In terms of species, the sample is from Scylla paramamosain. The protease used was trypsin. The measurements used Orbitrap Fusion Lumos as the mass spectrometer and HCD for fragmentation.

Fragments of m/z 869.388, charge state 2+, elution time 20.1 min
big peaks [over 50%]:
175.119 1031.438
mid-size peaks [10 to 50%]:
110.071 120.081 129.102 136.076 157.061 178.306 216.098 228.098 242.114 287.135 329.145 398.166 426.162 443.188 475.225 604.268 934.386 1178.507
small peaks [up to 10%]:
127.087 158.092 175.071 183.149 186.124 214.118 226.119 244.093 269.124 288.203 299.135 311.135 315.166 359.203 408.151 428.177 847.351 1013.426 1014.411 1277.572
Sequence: SSATNVFPSNEEGNER (confidence 0.99)
Mods: none
Elemental formula: C70H108N22O30
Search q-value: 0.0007
Protein match: PCI domain-containing protein (O3P69_011375, A0AAW0T6E4)
Position in protein: 371-386
Organism: Scylla paramamosain
Neutral mass: 1736.761 Da
Assignments:
- 175.12: y1
- 475.23: y4
- 604.27: y5
- 847.35: y7
- 934.39: y8
- 1031.44: y9
- 1178.51: y10
- 1277.57: y11
- 175.07: b2
- 158.09: y1-NH3
- 287.14: y2-NH3
- 1013.43: y9-H2O
- 1014.41: y9-NH3
- 157.06: b2-H2O
- 228.10: b3-H2O
- 329.15: b4-H2O
- 443.19: b5-H2O
- 186.12: internal-NV-CO
- 214.12: internal-NV
- 216.10: internal-TN
- 244.09: internal-NE
- 299.14: internal-PSN
- 315.17: internal-TNV
- 428.18: internal-PSNE
- 120.08: immonium F